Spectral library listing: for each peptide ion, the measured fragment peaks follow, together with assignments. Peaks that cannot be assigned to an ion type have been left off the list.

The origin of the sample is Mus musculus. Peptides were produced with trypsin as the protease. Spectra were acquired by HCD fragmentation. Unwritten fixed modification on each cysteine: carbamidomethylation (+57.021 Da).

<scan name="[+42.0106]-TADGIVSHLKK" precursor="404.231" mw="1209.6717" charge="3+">
<m_z>86.0969 187.1075 116.0707 129.1022 711.4484 612.3818 147.1128 498.7943 197.0917 84.0812 110.0715 130.0863 143.1179 441.2812 286.1386 387.1503 338.1817 244.0930 275.2067 215.1024 225.0977 324.1657 437.2462 525.3458 251.1500 388.2905 356.2288 534.3104 171.1121 187.0710 330.1282 173.0553</m_z>
<intensity>100 51 47 46 38 37 34 31 28 27 22 21 20 19 18 13 13 12 12 12 10 10 9 9 9 9 9 8 8 8 7 7</intensity>
<label>"imm. L/I" "a2" "a1" "y1-H2O" "y6" "y5" "y1" "y9²⁺" "b2-H2O" "imm. K-NH3" "imm. H" "y1-NH3" "int GI-CO" "y8²⁺" "int DGI" "b4" "int SHL" "int ADG" "y2" "b2" "int SH" "int VSH" "int IVSH" "y4" "int HL" "y3" "y6²⁺" "y10²⁺" "int GI" "int AD" "b3" "int DG"</label>
</scan>
Estimated confidence: fairly confident, 90%

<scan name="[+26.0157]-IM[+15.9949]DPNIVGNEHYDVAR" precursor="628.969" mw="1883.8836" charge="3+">
<m_z>1060.4781 175.1186 402.1671 136.0755 1159.5466 623.3139 760.3721 742.3673 345.2232 325.1864 338.1701 580.2751 287.1412 607.6363 327.1279 726.3486 530.7434 380.6882 889.4208 460.2498 1003.4559 440.2135 791.3717 223.1427</m_z>
<intensity>100 73 65 60 57 49 46 42 37 35 33 33 30 29 26 25 25 23 22 22 18 16 16 16</intensity>
<label>"y9" "y1" "b3" "imm. Y" "y10" "y5" "y6" "y13²⁺" "y3" "int PNI" "b3-CH4SO" "y10²⁺" "b2" "precursor-CH4SO³⁺" "int DPN" "b6" "y9²⁺" "y6²⁺" "y7" "y4" "y8" "int DPNI" "y14-NH3²⁺" "b2-CH4SO"</label>
</scan>
Estimated confidence: fairly confident, 90%